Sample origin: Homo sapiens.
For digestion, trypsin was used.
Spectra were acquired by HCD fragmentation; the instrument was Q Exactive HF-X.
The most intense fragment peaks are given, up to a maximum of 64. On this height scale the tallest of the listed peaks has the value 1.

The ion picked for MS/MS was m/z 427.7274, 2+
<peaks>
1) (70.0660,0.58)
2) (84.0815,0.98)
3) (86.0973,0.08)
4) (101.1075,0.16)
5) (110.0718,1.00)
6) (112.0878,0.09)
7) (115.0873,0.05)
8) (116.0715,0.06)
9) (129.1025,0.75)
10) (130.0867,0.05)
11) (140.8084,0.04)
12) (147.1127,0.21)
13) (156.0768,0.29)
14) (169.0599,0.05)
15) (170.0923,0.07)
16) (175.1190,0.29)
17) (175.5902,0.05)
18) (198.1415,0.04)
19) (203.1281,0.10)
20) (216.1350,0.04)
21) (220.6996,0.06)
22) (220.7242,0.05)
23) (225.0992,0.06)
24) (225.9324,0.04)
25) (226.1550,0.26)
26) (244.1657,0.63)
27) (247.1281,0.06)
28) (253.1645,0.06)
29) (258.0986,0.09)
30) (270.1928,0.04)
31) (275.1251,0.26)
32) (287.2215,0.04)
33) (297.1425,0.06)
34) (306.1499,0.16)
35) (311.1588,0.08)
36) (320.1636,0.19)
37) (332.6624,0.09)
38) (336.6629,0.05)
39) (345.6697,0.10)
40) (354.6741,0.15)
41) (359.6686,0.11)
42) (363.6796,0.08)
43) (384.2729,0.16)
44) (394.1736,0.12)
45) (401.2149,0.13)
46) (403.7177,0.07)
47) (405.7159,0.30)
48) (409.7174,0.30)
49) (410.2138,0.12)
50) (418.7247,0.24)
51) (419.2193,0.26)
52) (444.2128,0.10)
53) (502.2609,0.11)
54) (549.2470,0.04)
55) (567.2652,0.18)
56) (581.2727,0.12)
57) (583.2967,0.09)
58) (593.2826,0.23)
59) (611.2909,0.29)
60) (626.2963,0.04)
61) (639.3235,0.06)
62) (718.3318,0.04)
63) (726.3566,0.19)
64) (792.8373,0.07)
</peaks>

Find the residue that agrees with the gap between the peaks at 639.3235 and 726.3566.
Gap 87.0331: serine (S), residue mass 87.0320.

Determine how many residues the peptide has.
Residue count: 7.

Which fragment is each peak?
y1 +R (175.1190); y3 +PE (401.2149); y4 +T (502.2609); y5 +H (639.3235); y5(2+) (320.1636); y6 +S (726.3566); y6(2+) (363.6796); b2 +KS (216.1350); y5-H2O(2+) (311.1588); y6-H2O(2+) (354.6741); a1 (101.1075); p-H2O(2+) (418.7247); p-NH3(2+) (419.2193); P immonium (70.0660); K-NH3 immonium (84.0815); H immonium (110.0718); R-NH3 immonium (112.0878)

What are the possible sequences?
KSHTPER - probable

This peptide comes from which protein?
E3 ubiquitin-protein ligase Midline-1 (MID1, O15344), residues 515 to 521; number of other genes with the same peptide: 1.

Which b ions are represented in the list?
b2.

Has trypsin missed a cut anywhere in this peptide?
1, namely after K1.